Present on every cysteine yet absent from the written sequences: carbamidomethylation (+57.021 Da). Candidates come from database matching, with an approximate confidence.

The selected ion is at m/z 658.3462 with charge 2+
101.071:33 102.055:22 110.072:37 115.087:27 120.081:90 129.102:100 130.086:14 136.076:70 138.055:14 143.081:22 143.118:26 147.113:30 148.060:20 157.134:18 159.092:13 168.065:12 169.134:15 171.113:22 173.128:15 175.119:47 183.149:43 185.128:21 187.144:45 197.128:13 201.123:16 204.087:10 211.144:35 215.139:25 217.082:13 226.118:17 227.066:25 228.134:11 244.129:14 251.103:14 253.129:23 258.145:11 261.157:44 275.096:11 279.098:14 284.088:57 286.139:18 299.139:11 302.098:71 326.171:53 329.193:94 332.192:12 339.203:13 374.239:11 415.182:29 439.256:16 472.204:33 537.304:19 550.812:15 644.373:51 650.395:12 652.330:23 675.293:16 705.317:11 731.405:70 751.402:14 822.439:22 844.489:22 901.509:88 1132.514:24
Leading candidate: (fo)-DTGLGLSPTASLR [80%] / DT(fo)GLGLSPTASLR [5%]
Too few site-determining ions to place the modification firmly.
Protein match: Alpha-2-macroglobulin (A2M, Q7SIH1)
Organism: Bos taurus
Matched peaks, assuming the first: 175.119: y1, 644.373: y6, 731.405: y7, 844.489: y8, 901.509: y9, 302.098: b3, 415.182: b4, 472.204: b5, 227.066: b2-18, 284.088: b3-18, 217.082: a2, 228.134: int. GLG, 258.145: int. GLS, 286.139: int. SPT

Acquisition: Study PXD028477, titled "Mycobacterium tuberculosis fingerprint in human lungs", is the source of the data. Species listed for the study: Homo sapiens and Mycobacterium tuberculosis H37Rv. The proteins had been digested by trypsin. MS used: Q Exactive HF-X.